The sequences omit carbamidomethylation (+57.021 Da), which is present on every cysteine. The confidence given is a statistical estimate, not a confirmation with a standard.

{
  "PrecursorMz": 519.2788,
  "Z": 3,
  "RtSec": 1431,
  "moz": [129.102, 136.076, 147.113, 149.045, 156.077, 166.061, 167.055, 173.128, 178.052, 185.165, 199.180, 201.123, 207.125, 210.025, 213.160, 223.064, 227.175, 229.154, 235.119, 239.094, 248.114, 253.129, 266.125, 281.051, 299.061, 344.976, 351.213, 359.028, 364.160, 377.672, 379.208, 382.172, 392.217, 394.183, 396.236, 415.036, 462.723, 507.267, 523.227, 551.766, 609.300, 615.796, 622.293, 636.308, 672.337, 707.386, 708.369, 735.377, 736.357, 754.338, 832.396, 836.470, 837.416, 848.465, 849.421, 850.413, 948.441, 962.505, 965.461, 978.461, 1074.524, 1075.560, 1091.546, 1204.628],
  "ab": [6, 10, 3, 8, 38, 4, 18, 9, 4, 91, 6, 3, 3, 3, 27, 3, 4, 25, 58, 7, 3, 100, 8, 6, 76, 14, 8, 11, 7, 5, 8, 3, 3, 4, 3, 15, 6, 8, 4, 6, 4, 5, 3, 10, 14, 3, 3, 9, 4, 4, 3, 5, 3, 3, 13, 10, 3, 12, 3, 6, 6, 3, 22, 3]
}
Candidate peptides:
1) VILGAHQEVNLEPH, probability 99%
Modified residues: none
Share of listed intensity explained: 51%
Protein: Plasminogen (PLG, P00747)
Position in protein: 635-648
Species: Homo sapiens
Interpreted peaks:
m/z 156.08: y1
m/z 185.17: a2
m/z 199.18: internal IL-CO
m/z 213.16: b2
m/z 227.18: internal IL
m/z 235.12: y2-H2O
m/z 253.13: y2
m/z 266.13: internal HQ
m/z 364.16: y3-H2O
m/z 379.21: internal LGAH
m/z 382.17: y3
m/z 394.18: internal GAHQ
m/z 551.77: y9^2
m/z 609.30: y5
m/z 615.80: y11^2
m/z 672.34: y12^2
m/z 708.37: y6
m/z 837.42: y7
m/z 848.47: b8
m/z 948.44: y8-NH3
m/z 965.46: y8

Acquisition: Sampled organism(s): Homo sapiens. Sample conditions: material: serum; clinical group: HLA-conferred type 1 diabetes risk; time: time of delivery. Proteolysis was carried out with trypsin. Instrument: Q Exactive HF; fragmentation: HCD.